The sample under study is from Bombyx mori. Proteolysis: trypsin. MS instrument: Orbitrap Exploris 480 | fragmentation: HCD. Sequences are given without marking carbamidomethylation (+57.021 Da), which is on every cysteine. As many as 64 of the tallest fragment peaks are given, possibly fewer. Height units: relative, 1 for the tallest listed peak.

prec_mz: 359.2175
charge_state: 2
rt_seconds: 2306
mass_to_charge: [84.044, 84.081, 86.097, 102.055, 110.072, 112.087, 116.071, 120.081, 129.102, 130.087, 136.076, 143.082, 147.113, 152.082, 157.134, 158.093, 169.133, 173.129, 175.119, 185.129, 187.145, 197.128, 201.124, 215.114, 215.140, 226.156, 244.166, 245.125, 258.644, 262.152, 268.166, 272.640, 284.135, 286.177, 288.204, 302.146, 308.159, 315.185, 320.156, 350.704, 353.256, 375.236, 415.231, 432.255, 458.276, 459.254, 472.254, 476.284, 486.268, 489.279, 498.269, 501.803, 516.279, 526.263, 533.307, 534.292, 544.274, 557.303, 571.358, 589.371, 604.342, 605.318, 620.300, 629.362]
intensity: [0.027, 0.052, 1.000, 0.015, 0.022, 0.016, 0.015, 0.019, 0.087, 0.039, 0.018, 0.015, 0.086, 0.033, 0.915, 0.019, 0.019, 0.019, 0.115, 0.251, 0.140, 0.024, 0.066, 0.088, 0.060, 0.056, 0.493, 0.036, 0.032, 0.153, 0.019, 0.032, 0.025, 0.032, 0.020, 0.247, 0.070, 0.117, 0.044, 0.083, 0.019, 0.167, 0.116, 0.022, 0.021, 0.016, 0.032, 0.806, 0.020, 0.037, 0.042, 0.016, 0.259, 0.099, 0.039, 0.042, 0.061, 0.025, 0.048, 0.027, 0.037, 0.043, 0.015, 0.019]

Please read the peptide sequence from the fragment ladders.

Given a precursor m/z of 359.2175 and a charge of 2+, the neutral mass equals 716.420 Da.

y series from the C-terminal end, starting value H2O + H+ (19.018):
y1 175.119: +156.101 = R
y2 262.152: +87.033 = S
y4 476.284: +214.132 = possibly L/I + T
y5 533.307: +57.023 = G
y6 604.342: +71.035 = A
Intact peptide (MH+) less the final y ion: 113.09 = L/I

From these steps alone: LAG[214.132]SR. L = Leu or Ile.

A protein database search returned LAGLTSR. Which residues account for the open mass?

214.132 = LT (calculated 214.132)
Peptide mass: 716.418 Da (calculated).

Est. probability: 90%
Peaks accounted for: 86.097 -> L/I immonium | 112.087 -> R-NH3 immonium | 157.134 -> a_2+ | 158.093 -> y_1-NH3+ | 175.119 -> y_1+ | 185.129 -> b_2+ | 187.145 -> internal LT-CO | 197.128 -> internal LT-H2O | 215.140 -> internal LT | 245.125 -> y_2-NH3+ | 258.644 -> y_5-NH3++ | 262.152 -> y_2+ | 350.704 -> precursor-NH3++ | 458.276 -> y_4-H2O+ | 459.254 -> y_4-NH3+ | 476.284 -> y_4+ | 516.279 -> y_5-NH3+ | 533.307 -> y_5+ | 604.342 -> y_6+